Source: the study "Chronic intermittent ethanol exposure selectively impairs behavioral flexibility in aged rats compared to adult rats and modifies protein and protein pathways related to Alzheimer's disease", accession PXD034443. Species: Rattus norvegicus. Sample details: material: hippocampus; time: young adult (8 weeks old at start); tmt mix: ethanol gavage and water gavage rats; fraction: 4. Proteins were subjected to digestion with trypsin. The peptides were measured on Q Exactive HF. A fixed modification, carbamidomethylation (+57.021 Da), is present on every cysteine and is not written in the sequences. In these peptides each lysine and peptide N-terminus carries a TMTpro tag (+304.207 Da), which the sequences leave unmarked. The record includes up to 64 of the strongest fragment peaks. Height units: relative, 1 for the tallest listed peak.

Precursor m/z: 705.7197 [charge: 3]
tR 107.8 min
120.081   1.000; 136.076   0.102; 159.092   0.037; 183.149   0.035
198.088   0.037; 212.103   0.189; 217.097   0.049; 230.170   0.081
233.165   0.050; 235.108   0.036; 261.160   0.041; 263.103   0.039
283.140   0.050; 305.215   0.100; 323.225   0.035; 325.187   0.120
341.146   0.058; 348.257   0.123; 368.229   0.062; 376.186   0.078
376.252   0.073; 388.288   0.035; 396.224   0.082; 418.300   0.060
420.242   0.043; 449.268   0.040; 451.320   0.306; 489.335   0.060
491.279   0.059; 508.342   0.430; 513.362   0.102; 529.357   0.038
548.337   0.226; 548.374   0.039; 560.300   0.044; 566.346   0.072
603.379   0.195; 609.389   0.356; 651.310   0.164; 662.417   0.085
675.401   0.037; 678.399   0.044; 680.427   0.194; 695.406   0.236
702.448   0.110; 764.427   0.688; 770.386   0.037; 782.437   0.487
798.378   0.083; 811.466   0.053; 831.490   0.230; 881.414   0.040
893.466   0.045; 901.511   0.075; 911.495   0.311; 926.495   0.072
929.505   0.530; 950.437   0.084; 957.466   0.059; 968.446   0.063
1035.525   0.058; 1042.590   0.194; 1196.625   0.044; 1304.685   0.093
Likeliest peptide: GSVFSFLFDMATGK - near certain
PTMs: only the fixed ones
Molecular formula: C86[13C]14H153N17[15N]4O26S
Precursor mass error: +0.2 ppm
Share of listed intensity explained: 66%
Protein: WD repeat domain 13 (Wdr13, G3V6Q3)
Protein positions: 326-339
Precursor neutral mass: 2114.137 Da
Assignments:
120.081,F immonium
217.097,internal FS-H2O
233.165,internal FL-CO
235.108,internal FS
261.160,internal FL
263.103,internal FD
305.215,tag ion
376.186,internal LFD
449.268,b2
451.320,y1
508.342,y2
548.337,b3
609.389,y3
662.417,y4-H2O
680.427,y4
695.406,b4
764.427,b5-H2O
782.437,b5
811.466,y5
901.511,a6
911.495,b6-H2O
926.495,y6
929.505,b6
1042.590,b7
1304.685,b9